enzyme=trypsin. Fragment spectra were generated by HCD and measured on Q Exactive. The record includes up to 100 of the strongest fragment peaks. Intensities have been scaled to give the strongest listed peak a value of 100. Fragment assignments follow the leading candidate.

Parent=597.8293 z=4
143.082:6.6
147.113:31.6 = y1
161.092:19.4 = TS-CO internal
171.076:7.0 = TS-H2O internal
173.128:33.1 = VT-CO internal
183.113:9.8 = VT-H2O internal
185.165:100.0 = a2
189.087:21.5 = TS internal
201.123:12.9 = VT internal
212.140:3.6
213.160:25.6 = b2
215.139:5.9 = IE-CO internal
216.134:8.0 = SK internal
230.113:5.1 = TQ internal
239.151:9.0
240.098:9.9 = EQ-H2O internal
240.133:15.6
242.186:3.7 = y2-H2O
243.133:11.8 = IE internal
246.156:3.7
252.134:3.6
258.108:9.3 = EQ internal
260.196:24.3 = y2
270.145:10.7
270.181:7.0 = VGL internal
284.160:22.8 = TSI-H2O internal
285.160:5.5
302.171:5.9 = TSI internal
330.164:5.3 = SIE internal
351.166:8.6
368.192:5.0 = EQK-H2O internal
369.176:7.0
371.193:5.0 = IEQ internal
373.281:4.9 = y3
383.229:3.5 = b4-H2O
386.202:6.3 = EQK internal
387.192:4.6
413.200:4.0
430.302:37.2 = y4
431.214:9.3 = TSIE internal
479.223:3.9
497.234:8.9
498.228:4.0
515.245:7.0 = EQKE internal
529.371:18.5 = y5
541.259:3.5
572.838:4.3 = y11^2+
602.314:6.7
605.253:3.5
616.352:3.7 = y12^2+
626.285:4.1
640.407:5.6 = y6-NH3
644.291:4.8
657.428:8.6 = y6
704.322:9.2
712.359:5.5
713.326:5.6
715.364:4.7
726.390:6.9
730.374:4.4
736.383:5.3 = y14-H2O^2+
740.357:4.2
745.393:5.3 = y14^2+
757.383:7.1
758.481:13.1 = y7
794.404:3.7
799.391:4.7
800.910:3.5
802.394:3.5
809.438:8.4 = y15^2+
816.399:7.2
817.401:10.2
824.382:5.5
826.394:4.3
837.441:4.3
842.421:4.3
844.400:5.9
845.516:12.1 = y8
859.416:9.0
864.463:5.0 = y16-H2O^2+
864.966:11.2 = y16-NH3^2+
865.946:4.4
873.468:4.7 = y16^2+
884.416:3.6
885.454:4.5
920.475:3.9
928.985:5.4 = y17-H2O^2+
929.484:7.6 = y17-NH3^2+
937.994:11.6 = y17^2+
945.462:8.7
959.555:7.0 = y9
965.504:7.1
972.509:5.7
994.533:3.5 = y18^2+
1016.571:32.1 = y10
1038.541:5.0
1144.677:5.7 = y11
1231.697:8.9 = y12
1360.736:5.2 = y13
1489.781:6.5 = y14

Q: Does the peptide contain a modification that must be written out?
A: No modifications to list.

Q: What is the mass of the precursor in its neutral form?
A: 2387.288 Da, found by subtracting 1.00728 from the m/z and multiplying the difference by 4.

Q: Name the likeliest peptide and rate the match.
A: IVTSIEQKEESKGNSTQVGLIK
Probability correct: 99%

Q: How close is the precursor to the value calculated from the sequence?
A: The calculated m/z equals 597.8300; accordingly, the error equals -1.1 ppm.

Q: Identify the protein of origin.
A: DNA damage checkpoint protein rad24 (MMYC01_205052, A0A175W2D6), residues 70 to 91.

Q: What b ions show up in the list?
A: b2.